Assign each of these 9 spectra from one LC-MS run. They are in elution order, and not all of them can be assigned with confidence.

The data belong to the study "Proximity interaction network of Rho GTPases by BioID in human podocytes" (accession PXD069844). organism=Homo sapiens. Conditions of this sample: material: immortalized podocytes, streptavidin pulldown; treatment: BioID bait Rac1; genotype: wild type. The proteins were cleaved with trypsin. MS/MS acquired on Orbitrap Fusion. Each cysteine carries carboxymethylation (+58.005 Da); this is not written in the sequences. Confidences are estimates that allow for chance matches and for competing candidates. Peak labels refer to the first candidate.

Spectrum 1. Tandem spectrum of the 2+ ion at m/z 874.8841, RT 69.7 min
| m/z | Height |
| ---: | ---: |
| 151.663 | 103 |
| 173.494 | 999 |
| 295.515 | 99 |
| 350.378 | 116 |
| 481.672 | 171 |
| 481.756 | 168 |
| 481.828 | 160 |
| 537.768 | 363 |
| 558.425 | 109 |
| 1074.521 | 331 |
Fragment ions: 1074.521: y10; 537.768: y10++
Best hit: SEEEEAPPDGAVAEYR, probability 0.60 or something else, probability 0.40

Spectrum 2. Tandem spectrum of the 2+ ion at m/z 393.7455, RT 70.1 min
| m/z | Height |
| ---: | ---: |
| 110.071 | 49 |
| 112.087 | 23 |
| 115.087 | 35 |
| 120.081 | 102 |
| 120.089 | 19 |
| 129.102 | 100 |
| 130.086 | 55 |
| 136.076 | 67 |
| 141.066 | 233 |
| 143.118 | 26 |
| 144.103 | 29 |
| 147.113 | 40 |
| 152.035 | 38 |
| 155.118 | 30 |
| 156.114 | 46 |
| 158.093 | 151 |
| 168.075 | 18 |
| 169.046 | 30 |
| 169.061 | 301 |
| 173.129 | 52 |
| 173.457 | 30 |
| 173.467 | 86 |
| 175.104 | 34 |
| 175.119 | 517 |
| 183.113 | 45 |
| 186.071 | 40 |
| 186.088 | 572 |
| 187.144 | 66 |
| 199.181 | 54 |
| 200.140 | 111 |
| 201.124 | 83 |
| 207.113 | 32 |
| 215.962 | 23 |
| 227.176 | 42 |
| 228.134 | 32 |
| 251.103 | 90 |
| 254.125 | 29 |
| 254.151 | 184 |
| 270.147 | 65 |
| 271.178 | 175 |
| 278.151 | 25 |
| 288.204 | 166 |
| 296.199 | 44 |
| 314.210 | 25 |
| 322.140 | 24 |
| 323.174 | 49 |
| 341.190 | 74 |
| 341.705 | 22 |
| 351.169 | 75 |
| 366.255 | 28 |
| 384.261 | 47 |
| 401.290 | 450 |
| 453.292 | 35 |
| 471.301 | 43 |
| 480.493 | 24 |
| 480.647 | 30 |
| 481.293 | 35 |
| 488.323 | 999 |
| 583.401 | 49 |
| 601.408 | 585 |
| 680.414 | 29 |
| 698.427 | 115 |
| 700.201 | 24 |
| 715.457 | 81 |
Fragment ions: 175.119: y1 +R; 288.204: y2 +L; 401.290: y3 +L; 488.323: y4 +S; 601.408: y5 +L; 715.457: y6 +N; 186.088: b2 +AN; 384.261: y3-NH3; 471.301: y4-NH3; 583.401: y5-H2O; 698.427: y6-NH3; 168.075: b2-H2O; 169.061: b2-NH3; 158.093: a2; 271.178: a3; 173.129: LS-CO internal; 183.113: LS-H2O internal; 199.181: LL-CO internal; 200.140: NL-CO internal; 201.124: LS internal; 227.176: LL internal; 228.134: NL internal; 296.199: LSL-H2O internal; 314.210: LSL internal; 112.087: imm(R-NH3)
Best hit: ANLSLLR, probability 0.95
Modified residues: none; Intensity explained: 70%; Protein match: Splicing factor, proline- and glutamine-rich (SFPQ, P23246)

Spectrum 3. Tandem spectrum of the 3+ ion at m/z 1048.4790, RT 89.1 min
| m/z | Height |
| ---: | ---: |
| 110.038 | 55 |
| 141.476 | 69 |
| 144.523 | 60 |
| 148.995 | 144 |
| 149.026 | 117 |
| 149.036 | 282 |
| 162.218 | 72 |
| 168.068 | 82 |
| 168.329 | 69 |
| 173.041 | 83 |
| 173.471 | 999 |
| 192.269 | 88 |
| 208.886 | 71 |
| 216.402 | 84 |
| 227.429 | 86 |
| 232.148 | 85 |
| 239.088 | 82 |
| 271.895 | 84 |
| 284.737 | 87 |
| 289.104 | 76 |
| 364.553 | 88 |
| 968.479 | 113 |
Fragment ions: no assignments
Best hit: not identified

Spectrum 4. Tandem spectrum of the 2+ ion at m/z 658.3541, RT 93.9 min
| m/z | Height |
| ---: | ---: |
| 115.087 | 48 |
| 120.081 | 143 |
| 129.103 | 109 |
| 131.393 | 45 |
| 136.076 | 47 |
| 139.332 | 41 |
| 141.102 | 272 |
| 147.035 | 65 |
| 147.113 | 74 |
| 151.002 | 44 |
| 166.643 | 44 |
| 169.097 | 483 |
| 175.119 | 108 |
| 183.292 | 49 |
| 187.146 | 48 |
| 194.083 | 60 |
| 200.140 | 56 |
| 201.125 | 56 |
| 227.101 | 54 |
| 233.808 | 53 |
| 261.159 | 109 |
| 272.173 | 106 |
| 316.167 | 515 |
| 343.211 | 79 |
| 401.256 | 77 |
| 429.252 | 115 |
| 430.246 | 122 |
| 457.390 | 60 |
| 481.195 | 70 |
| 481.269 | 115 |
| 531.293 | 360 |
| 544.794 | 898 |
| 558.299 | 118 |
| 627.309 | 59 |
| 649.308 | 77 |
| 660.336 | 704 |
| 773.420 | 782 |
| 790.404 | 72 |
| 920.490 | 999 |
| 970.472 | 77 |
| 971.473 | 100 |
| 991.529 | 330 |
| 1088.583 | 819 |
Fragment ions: no assignments
Best hit: no peptide assigned

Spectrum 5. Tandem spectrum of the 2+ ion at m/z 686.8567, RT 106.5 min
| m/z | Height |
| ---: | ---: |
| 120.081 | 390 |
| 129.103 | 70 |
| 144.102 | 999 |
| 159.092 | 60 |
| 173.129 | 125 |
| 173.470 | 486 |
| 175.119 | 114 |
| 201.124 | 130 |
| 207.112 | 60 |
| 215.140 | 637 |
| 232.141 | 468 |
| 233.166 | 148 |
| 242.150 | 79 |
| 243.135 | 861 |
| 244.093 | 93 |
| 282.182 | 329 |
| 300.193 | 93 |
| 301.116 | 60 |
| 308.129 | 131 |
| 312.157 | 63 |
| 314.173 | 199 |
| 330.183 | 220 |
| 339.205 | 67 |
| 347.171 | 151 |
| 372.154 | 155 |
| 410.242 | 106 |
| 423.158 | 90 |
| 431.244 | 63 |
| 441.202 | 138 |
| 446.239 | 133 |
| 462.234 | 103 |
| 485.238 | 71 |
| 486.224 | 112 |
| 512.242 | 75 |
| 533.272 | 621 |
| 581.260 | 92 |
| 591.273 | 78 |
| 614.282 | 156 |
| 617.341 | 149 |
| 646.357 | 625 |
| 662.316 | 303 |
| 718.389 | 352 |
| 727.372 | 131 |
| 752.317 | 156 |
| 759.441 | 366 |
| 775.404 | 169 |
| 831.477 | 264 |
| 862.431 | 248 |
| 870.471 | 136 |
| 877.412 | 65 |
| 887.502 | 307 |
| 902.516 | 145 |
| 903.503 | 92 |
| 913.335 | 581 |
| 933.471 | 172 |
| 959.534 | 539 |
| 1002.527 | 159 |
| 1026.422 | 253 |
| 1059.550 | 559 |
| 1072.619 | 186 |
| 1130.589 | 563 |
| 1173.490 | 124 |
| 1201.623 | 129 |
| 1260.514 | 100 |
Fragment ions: no assignments
Best hit: no peptide assigned

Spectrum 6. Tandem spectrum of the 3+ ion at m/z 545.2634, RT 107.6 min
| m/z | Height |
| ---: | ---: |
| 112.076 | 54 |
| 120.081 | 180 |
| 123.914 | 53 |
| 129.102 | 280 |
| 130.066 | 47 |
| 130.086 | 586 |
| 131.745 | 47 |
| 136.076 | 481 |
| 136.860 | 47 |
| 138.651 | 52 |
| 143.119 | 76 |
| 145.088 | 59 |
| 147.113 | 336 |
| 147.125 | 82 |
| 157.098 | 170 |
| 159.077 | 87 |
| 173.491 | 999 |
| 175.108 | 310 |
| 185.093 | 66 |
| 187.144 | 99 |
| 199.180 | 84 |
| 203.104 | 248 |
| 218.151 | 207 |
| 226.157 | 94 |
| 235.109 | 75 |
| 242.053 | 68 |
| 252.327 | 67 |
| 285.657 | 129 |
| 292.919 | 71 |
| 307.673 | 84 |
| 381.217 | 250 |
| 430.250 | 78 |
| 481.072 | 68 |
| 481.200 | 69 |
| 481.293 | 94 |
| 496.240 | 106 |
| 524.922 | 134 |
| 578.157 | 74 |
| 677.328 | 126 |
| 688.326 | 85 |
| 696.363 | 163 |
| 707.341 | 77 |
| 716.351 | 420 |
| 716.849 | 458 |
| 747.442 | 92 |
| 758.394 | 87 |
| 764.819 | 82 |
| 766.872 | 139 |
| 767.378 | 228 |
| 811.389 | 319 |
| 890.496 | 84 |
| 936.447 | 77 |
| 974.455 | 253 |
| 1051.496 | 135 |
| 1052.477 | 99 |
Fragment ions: no assignments
Best hit: unidentified

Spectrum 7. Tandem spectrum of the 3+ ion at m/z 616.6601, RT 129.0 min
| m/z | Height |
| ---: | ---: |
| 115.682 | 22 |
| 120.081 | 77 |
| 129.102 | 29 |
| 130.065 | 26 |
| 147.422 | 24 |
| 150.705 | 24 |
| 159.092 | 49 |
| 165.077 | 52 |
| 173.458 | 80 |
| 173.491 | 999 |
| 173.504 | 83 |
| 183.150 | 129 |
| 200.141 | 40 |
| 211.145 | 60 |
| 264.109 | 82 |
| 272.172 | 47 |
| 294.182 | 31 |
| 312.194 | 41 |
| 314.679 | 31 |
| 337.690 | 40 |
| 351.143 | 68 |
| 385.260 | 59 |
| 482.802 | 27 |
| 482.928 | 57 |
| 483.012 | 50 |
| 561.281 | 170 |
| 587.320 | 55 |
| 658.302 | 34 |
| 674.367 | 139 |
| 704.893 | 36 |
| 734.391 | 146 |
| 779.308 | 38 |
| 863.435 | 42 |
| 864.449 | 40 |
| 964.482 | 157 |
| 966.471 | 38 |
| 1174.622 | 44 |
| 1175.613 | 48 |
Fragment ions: no assignments
Best hit: no confident match

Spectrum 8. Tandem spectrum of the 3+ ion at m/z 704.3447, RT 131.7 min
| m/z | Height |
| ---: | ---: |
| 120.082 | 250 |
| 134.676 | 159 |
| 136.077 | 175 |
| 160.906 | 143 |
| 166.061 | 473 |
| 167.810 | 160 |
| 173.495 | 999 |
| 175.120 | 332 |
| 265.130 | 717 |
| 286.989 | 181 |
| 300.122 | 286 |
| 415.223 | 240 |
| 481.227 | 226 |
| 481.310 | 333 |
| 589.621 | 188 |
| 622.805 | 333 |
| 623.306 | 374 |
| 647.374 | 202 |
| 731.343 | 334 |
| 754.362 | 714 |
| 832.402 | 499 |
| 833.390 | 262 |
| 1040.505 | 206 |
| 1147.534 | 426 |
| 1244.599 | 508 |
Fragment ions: no assignments
Best hit: none found

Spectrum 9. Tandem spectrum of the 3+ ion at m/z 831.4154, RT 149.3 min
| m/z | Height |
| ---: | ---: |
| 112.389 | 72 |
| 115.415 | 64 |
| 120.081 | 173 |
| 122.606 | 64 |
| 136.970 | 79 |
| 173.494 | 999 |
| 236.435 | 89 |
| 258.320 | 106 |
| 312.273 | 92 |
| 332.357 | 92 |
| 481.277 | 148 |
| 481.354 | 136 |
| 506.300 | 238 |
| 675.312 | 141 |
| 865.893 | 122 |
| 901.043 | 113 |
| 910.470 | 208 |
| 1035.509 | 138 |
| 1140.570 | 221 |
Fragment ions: no assignments
Best hit: unassigned